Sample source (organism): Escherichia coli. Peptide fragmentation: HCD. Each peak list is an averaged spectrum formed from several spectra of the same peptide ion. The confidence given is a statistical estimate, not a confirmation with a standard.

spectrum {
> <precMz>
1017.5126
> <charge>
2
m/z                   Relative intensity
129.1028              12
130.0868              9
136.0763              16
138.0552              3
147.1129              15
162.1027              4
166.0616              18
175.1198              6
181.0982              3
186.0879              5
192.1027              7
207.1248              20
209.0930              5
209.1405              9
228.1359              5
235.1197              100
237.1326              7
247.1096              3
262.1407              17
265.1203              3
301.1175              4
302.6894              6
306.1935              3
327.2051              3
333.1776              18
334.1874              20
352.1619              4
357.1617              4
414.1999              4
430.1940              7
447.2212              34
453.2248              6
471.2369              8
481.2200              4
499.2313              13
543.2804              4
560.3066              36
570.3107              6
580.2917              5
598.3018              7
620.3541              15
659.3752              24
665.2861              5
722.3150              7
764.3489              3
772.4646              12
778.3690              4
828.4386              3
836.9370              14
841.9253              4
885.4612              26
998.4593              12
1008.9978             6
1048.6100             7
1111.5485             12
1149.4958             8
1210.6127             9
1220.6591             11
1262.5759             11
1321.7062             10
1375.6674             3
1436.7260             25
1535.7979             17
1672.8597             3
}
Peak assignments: {"y(1) +K": 147.1129, "y(2) +D": 262.1407, "y(3) +A": 333.1776, "y(4) +N": 447.2212, "y(5) +L": 560.3066, "y(6) +V": 659.3752, "y(7) +I": 772.4646, "y(9) +YI": 1048.6100, "y(11) +GD": 1220.6591, "y(12) +T": 1321.7062, "y(13) +D": 1436.7260, "y(14) +V": 1535.7979, "y(15) +H": 1672.8597, "y(15)++": 836.9370, "y(16)++ +P": 885.4612, "b(2) +YT": 265.1203, "b(4) +PH": 499.2313, "b(5) +V": 598.3018, "b(10)": 1149.4958, "b(11) +I": 1262.5759, "b(12) +I": 1375.6674, "y(1)-H2O": 129.1028, "y(1)-NH3": 130.0868, "y(4)-NH3": 430.1940, "y(5)-NH3": 543.2804, "b(2)-H2O": 247.1096, "b(4)-H2O": 481.2200, "b(5)-H2O": 580.2917, "a(4)": 471.2369, "a(5)": 570.3107, "precursor-NH3++": 1008.9978, "internal NA": 186.0879, "internal PH-CO": 207.1248, "internal HV-CO": 209.1405, "internal LN": 228.1359, "internal PH": 235.1197, "internal HV": 237.1326, "internal NAD": 301.1175, "internal VLN": 327.2051, "internal PHV": 334.1874, "internal HVD": 352.1619, "internal LNAD": 414.1999, "Imm-Y": 136.0763}
Peptide: YTPHVDTGDYIIVLNADK (confidence 99%)
Molecular formula: C92H140N22O30; Monoisotopic mass: 2033.0106 Da; Intensity explained: 80%; Bonds covered: 15 of 17; Source protein: Large ribosomal subunit protein uL13 (rplM, P0AA10); Position in protein: 44-61; Taxon: Escherichia coli